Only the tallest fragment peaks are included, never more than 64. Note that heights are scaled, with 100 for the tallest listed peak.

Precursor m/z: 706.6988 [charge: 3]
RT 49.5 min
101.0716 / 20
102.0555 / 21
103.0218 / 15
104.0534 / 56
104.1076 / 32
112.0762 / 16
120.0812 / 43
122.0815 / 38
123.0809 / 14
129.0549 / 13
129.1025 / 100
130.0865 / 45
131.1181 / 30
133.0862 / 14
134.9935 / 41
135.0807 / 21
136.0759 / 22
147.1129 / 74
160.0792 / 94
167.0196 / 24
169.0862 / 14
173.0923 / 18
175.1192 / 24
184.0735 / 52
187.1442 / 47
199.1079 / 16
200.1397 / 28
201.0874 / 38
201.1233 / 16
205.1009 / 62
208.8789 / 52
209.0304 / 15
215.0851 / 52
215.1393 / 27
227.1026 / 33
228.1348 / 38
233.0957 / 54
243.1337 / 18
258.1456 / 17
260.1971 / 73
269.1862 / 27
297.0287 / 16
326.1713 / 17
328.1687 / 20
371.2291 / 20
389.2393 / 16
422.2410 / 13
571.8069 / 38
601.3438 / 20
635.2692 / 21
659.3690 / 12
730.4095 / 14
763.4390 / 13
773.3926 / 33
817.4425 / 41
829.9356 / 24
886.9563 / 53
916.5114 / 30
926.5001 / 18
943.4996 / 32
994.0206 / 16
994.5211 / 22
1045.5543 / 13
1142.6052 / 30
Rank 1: MTLNINDDEREIATIEIK [99%]
Mods: none
Molecular formula: C89H152N24O33S
Error: +3.4 ppm
Intensity explained: 40%
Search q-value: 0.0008
Measured neutral mass: 2117.075 Da
Residues the ladder does not order: N6-D8, E9-I15
Fragment assignments:
101.0716 / 20 <unknown>
102.0555 / 21 <imm(E)>
103.0218 / 15 <unknown>
104.0534 / 56 <imm(M)>
104.1076 / 32 <unknown>
112.0762 / 16 <unknown>
120.0812 / 43 <unknown>
122.0815 / 38 <unknown>
123.0809 / 14 <unknown>
129.0549 / 13 <unknown>
129.1025 / 100 <y1-H2O>
130.0865 / 45 <y1-NH3>
131.1181 / 30 <unknown>
133.0862 / 14 <unknown>
134.9935 / 41 <unknown>
135.0807 / 21 <unknown>
136.0759 / 22 <unknown>
147.1129 / 74 <y1>
160.0792 / 94 <unknown>
167.0196 / 24 <unknown>
169.0862 / 14 <unknown>
173.0923 / 18 <unknown>
175.1192 / 24 <unknown>
184.0735 / 52 <unknown>
187.1442 / 47 <unknown>
199.1079 / 16 <unknown>
200.1397 / 28 <unknown>
201.0874 / 38 <unknown>
201.1233 / 16 <unknown>
205.1009 / 62 <a2>
208.8789 / 52 <unknown>
209.0304 / 15 <unknown>
215.0851 / 52 <b2-H2O>
215.1393 / 27 <unknown>
227.1026 / 33 <unknown>
228.1348 / 38 <unknown>
233.0957 / 54 <b2>
243.1337 / 18 <unknown>
258.1456 / 17 <unknown>
260.1971 / 73 <y2>
269.1862 / 27 <unknown>
297.0287 / 16 <unknown>
326.1713 / 17 <unknown>
328.1687 / 20 <b3-H2O>
371.2291 / 20 <y3-H2O>
389.2393 / 16 <y3>
422.2410 / 13 <unknown>
571.8069 / 38 <unknown>
601.3438 / 20 <y10^2>
635.2692 / 21 <unknown>
659.3690 / 12 <unknown>
730.4095 / 14 <unknown>
763.4390 / 13 <unknown>
773.3926 / 33 <y13^2>
817.4425 / 41 <unknown>
829.9356 / 24 <y14^2>
886.9563 / 53 <y15^2>
916.5114 / 30 <unknown>
926.5001 / 18 <unknown>
943.4996 / 32 <y16^2>
994.0206 / 16 <y17^2>
994.5211 / 22 <y17^2 13C>
1045.5543 / 13 <unknown>
1142.6052 / 30 <unknown>
Apparently also in the isolation window: AEAPEVSAILEER [z=2] - y1 175.1192, b2 201.0874, y5 659.3690, y6 730.4095, y7 817.4425, y8 916.5114, y9 1045.5543, y10 1142.6052

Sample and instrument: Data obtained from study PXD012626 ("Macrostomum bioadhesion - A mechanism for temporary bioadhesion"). The sample under study is from Macrostomum lignano. Experimental condition: strain: DV1. The protein sample was treated with trypsin for digestion. Spectra from Q Exactive, fragmentation method HCD.